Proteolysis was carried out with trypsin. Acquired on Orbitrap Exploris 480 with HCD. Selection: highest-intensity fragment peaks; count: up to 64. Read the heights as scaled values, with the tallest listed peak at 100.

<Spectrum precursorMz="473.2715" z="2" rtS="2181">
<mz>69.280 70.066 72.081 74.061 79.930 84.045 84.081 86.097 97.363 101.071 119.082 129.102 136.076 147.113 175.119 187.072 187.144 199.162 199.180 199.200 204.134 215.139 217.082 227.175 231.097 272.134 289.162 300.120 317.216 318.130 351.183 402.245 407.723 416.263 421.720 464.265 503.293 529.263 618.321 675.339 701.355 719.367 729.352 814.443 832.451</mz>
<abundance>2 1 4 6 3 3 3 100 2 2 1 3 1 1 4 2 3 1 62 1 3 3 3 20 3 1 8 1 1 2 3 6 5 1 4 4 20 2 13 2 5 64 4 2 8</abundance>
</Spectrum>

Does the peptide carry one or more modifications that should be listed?
No modifications to list.

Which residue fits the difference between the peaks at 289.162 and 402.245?
A difference of 113.083 is observed; it matches leucine or isoleucine (L/I), residue mass 113.084.

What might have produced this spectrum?
LLTDTLGGR
Confidence: confident, 99%

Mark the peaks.
L/I immonium = 86.097 | y7 = 719.367 | a2 = 199.180 | y5 = 503.293 | b2 = 227.175 | y6 = 618.321 | y3 = 289.162 | y8 = 832.451 | y4 = 402.245 | T immonium = 74.061 | y8-H2O^2+ = 407.723 | y7-H2O = 701.355 | p-H2O^2+ = 464.265 | y1 = 175.119 | int LT = 215.139 | int TD = 217.082 | y7-H2O^2+ = 351.183 | int LT-CO = 187.144 | int TDT = 318.130 | y8-H2O = 814.443 | int TDT-H2O = 300.120 | y3-NH3 = 272.134